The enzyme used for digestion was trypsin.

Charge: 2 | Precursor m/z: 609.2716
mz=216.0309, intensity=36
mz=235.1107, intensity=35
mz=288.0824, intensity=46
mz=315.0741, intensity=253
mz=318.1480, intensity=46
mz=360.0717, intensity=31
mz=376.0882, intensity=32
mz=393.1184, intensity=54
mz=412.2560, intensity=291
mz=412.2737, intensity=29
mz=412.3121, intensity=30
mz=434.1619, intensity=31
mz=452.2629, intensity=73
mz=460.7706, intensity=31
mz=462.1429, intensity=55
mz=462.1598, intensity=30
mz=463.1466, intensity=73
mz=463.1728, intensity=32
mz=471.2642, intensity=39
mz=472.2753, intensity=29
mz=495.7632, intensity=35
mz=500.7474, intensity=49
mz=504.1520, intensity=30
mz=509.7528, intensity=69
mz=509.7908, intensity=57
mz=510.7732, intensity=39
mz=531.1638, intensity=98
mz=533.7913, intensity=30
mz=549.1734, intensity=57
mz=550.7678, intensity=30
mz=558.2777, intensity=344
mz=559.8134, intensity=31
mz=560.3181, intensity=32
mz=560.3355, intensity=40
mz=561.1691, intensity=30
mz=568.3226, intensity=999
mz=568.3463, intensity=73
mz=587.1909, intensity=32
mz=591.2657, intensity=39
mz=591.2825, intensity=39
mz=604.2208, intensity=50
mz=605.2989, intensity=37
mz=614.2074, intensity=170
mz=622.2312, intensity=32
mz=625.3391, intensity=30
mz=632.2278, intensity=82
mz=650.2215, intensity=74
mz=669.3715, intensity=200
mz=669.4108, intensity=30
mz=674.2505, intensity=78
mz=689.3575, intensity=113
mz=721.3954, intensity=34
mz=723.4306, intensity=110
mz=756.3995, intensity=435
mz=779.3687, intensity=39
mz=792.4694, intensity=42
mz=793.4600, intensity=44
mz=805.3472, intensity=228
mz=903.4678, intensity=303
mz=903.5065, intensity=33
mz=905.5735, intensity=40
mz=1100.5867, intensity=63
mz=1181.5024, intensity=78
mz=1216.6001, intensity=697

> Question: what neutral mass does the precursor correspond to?
Applying (m/z − 1.00728) × 2 yields 1216.529 Da.

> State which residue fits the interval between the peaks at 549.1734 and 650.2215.
Peak-to-peak difference 101.0481; matches threonine (T), residue mass 101.0477.

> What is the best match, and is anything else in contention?
AY[Phospho]FSTPPAQR - 0.99

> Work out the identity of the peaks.
y4 (471.2642) | y5 (568.3226) | y6 (669.3715) | y7 (756.3995) | y8 (903.4678) | b2 (315.0741) | b3 (462.1429) | b4 (549.1734) | b5 (650.2215) | b4-H2O (531.1638) | a5 (622.2312)

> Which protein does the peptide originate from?
Cyanocobalamin reductase / alkylcobalamin dealkylase (MMACHC, Q9Y4U1), residues 221 to 230.

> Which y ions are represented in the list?
y4, y5, y6, y7 and y8.

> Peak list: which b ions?
b2, b3, b4 and b5.